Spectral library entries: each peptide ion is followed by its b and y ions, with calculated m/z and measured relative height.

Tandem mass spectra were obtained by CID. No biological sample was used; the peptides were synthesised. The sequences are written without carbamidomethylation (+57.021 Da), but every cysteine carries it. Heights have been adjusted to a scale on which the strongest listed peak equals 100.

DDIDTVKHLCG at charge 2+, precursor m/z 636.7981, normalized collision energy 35
231.061	9	b2
236.070	24	y2
344.145	9	b3
349.154	11	y3
357.192	1	y6^2
394.195	1	b7^2
407.716	8	y7^2
459.172	11	b4
462.725	3	b8^2
465.229	20	y8^2
486.213	26	y4
519.267	10	b9^2
521.771	100	y9^2
560.220	15	b5
579.285	51	y10^2
599.282	39	b10^2
614.308	54	y5
659.288	7	b6
713.376	26	y6
787.383	1	b7
814.424	37	y7
924.442	3	b8
929.451	48	y8
1037.526	52	b9
1042.535	3	y9
1157.562	1	y10
1197.557	1	b10

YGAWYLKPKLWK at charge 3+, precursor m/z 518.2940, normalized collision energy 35
147.113	1	y1
167.100	1	y2^2
221.092	18	b2
292.129	7	b3
333.192	1	y2
336.216	4	y5^2
400.263	4	y6^2
441.729	1	b7^2
446.276	1	y3
456.805	4	y7^2
478.208	4	b4
538.337	23	y8^2
554.303	1	b9^2
574.371	1	y4
610.845	1	b10^2
631.376	44	y9^2
641.272	2	b5
666.895	59	y10^2
671.424	13	y5
695.406	100	y11^2
703.885	3	b11^2
754.356	3	b6
799.519	2	y6
882.451	1	b7
912.603	1	y7
1075.666	1	y8
1220.683	1	b10
1261.746	1	y9

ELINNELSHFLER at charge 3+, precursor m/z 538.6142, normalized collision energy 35
175.119	2	y1
209.126	1	y3^2
243.134	9	b2
282.661	1	y4^2
304.162	10	y2
351.190	21	y5^2
356.218	3	b3
417.246	7	y3
451.248	71	y7^2
470.261	1	b4
525.764	1	b9^2
564.314	19	y4
572.791	100	y9^2
584.304	1	b5
599.299	1	b10^2
655.841	1	b11^2
686.354	80	y11^2
701.373	2	y5
713.346	1	b6
720.362	1	b12^2
742.896	1	y12^2
788.405	2	y6
826.430	1	b7
901.489	1	y7
913.463	1	b8
1030.532	1	y8
1050.521	1	b9
1144.575	1	y9
1197.590	1	b10